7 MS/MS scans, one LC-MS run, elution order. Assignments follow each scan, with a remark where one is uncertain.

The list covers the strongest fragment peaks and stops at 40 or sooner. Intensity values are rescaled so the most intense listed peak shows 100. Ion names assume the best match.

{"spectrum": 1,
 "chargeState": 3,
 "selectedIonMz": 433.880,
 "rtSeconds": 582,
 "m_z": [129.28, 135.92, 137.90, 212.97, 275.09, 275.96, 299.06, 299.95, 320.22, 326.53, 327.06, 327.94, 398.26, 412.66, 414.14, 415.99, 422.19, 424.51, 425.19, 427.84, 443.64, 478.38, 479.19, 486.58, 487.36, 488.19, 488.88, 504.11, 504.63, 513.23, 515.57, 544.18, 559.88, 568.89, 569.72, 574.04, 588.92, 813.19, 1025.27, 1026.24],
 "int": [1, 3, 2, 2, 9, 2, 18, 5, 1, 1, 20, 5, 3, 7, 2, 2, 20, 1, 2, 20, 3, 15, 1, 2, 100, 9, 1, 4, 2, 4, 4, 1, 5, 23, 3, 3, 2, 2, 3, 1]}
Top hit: no peptide assigned
Measured neutral mass: 1298.618 Da

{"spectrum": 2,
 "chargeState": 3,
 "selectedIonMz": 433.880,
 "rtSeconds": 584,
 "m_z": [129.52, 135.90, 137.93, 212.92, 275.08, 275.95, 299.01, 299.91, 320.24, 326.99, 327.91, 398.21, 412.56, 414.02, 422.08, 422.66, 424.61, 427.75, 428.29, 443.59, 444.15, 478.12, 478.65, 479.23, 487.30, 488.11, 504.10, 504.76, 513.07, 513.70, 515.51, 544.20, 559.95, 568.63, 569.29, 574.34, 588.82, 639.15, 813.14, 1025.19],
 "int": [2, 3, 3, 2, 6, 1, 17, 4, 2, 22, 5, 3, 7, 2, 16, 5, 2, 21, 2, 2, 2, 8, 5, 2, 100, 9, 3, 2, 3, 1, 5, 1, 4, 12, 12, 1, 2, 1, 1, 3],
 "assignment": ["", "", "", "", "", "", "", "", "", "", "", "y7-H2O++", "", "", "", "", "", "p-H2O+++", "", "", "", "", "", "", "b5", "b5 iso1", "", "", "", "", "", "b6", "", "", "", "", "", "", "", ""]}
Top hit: QGSTIGVDFTM[+15.9949]K (55%)
Measured neutral mass: 1298.618 Da

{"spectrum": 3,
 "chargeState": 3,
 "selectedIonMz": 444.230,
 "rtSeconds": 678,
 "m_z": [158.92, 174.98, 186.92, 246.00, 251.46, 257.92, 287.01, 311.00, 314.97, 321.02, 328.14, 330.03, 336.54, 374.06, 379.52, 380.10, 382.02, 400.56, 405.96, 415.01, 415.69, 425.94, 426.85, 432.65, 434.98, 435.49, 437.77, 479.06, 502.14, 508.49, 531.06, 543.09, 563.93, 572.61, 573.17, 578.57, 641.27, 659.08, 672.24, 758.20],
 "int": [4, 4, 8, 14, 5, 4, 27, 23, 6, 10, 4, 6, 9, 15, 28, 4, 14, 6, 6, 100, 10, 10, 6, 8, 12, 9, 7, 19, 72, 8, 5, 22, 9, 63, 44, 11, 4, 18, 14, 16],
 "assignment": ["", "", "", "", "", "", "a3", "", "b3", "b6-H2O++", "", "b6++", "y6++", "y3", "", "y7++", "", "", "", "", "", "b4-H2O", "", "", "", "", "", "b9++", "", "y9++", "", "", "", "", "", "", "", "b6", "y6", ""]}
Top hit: ENAEQSRAAINK (35%)
Measured neutral mass: 1329.668 Da

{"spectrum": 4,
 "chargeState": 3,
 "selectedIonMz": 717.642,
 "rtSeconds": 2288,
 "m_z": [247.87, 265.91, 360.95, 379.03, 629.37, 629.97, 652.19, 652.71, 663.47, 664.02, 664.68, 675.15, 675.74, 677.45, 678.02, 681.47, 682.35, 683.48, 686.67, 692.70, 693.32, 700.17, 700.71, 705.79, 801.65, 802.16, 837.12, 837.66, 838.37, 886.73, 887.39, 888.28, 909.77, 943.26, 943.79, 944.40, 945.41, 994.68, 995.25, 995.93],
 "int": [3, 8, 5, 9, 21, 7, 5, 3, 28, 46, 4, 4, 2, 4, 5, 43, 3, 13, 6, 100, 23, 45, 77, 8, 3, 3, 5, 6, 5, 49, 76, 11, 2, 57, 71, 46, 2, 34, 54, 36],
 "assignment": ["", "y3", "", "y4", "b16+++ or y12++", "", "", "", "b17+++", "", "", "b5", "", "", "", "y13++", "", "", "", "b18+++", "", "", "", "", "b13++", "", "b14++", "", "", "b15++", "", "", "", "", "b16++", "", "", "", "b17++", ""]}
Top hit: FWGFHDCTHQEDVAVICSG (99%)
Share of listed intensity explained: 42%; Cleavages seen: 8 of 18; Protein match: CD5 antigen-like (CD5L, O43866); Protein positions: 329-347; Species: Homo sapiens; Measured neutral mass: 2149.904 Da

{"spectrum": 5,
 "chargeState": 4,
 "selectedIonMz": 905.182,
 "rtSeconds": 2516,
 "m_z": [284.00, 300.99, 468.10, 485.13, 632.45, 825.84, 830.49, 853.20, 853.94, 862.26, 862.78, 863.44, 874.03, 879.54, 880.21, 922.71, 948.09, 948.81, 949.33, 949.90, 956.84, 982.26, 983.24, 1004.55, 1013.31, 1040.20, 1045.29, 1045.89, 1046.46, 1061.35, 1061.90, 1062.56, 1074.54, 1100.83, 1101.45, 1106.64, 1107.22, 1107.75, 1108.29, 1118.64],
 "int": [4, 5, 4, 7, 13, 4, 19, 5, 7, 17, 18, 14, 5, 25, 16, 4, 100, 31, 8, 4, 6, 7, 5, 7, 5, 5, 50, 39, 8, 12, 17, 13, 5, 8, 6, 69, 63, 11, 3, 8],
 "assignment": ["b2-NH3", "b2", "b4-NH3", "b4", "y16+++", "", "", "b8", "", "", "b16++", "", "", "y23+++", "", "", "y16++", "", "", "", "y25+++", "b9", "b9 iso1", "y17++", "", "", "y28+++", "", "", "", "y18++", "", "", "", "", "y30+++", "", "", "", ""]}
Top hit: WNPSPPACEPNSCINLPDIPHASWETYPRPTK (90%)
Share of listed intensity explained: 52%; Cleavages seen: 8 of 31; Protein match: C4b-binding protein alpha chain (C4BPA, P04003); Protein positions: 287-318; Species: Homo sapiens; Measured neutral mass: 3616.699 Da

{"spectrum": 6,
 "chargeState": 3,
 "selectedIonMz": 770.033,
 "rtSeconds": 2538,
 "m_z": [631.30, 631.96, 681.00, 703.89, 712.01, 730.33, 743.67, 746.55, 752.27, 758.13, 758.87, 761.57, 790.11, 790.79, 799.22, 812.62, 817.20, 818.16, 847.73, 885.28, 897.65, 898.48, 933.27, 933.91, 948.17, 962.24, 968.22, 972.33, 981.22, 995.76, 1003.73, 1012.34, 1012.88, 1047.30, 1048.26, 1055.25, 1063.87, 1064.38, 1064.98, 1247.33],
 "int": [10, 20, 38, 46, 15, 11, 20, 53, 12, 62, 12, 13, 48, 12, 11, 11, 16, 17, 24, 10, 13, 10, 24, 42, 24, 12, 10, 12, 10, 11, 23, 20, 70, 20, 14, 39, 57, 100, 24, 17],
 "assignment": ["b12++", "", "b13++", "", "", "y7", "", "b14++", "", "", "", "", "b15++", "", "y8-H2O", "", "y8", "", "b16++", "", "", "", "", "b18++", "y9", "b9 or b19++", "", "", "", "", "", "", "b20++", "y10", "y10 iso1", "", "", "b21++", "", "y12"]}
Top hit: STGKPTLYNVSLVMSDTAGTCY (99%)
Share of listed intensity explained: 50%; Cleavages seen: 9 of 21; Protein match: Immunoglobulin mu heavy chain (P0DOX6); Protein positions: 555-576; Species: Homo sapiens; Measured neutral mass: 2307.077 Da

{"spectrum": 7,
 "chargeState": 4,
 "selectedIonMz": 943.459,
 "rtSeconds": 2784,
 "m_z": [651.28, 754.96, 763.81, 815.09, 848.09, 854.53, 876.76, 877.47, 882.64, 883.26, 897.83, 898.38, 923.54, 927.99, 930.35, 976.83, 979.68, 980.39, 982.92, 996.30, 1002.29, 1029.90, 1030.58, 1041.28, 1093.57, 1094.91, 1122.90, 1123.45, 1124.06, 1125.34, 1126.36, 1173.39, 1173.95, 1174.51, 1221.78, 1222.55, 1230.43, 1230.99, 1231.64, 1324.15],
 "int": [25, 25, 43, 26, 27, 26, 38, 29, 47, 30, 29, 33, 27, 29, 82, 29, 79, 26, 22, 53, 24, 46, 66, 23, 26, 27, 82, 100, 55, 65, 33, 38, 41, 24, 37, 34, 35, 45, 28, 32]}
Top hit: none found
Measured neutral mass: 3769.807 Da

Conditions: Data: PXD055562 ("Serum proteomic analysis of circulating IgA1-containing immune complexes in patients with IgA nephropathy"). The sample comes from Homo sapiens. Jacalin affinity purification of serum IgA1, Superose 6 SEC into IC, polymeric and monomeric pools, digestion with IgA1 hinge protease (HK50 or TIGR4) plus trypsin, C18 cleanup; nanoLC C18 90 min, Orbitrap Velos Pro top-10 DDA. The enzyme used for digestion was trypsin. The instrument in this experiment was LTQ Orbitrap Velos. Fragment masses are of low resolution, good to about 0.5 m/z.